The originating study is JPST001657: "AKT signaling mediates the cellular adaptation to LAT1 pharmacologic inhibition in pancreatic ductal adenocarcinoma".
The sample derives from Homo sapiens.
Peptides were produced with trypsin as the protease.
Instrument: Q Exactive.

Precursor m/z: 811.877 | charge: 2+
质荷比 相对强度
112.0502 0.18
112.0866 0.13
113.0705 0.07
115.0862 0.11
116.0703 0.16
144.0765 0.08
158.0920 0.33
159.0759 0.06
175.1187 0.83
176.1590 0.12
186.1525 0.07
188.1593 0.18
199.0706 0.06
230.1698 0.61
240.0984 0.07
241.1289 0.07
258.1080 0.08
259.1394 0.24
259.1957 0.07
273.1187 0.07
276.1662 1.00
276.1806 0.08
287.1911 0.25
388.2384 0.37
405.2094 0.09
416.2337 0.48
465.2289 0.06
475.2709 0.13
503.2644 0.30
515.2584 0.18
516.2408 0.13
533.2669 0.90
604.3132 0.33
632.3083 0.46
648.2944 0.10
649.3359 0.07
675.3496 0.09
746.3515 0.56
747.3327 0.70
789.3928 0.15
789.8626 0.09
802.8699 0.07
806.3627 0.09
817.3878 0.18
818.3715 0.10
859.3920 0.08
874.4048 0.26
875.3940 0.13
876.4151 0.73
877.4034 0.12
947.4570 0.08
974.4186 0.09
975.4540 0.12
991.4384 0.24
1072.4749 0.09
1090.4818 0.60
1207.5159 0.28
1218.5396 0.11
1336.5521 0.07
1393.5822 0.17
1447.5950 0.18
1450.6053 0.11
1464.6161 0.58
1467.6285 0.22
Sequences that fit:
  [TMT6plex]-GESENAGTN[Deamidated]QETR, 0.99
Modified residues: a TMT 6/10/11-plex tag on the N-terminus and deamidation on N9
Chemical formula: C60[13C]4H104N19[15N]O29
Monoisotopic mass: 1621.7383 Da
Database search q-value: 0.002
Neutral mass: 1621.739 Da
Order taken from the database: none
Peaks accounted for: y2 276.17 | y4 533.27 | y1 175.12 | intact tag 230.17 | b9 1090.48 | b5 746.35 | b2 416.23 | b4 632.31 | a2 388.24 | y1-NH3 158.09 | a4 604.31 | b3 503.26 | y11 1207.52 | b7 874.40 | b1 287.19 | y9 991.44 | y2-NH3 259.14 | y4-H2O 515.26 | b6 817.39 | a6 789.39 | Imm-R-NH3 112.09 | y4-NH3 516.24 | a3 475.27 | y8 877.40 | b8 975.45 | b10 1218.54 | y5 648.29 | b9-H2O 1072.47 | y3 405.21 | y7 806.36 | y9-NH3 974.42 | internal QE 258.11 | a8 947.46 | y8-H2O 859.39 | y12 1336.55 | internal QE-H2O 240.10 | a1 259.20 | p-H2O^2+ 802.87 | internal GT 159.08